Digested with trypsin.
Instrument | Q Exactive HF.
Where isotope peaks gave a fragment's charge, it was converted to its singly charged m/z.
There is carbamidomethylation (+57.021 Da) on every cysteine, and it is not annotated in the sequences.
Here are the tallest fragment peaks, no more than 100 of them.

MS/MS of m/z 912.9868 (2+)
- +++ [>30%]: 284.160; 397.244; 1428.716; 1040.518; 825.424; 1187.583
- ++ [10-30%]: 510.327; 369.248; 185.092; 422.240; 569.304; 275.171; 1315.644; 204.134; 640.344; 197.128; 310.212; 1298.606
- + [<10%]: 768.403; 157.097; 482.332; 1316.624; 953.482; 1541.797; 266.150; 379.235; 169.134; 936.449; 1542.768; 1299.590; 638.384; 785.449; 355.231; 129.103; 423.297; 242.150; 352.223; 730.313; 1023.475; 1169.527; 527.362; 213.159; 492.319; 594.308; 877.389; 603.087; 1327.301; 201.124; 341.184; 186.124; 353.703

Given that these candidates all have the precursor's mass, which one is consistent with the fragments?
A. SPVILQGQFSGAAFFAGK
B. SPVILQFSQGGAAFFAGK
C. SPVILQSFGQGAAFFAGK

The answer is SPVILQFSQGGAAFFAGK, option B.

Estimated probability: 0.99
Annotation: 204.134 y_2; 275.171 y_3; 422.240 y_4; 569.304 y_5; 640.344 y_6; 768.403 y_8; 825.424 y_9; 953.482 y_10; 1040.518 y_11; 1187.583 y_12; 1315.644 y_13; 1428.716 y_14; 1541.797 y_15; 185.092 b_2; 284.160 b_3; 397.244 b_4; 510.327 b_5; 638.384 b_6; 785.449 b_7; 129.103 y_1-H2O; 186.124 y_2-H2O; 936.449 y_10-NH3; 1298.606 y_13-NH3; 266.150 b_3-H2O; 379.235 b_4-H2O; 492.319 b_5-H2O; 157.097 a_2; 369.248 a_4; 482.332 a_5; 169.134 int(PV-CO); 197.128 int(PV); 213.159 int(VI); 242.150 int(LQ); 310.212 int(PVI); 355.231 int(ILQ); 423.297 int(PVIL)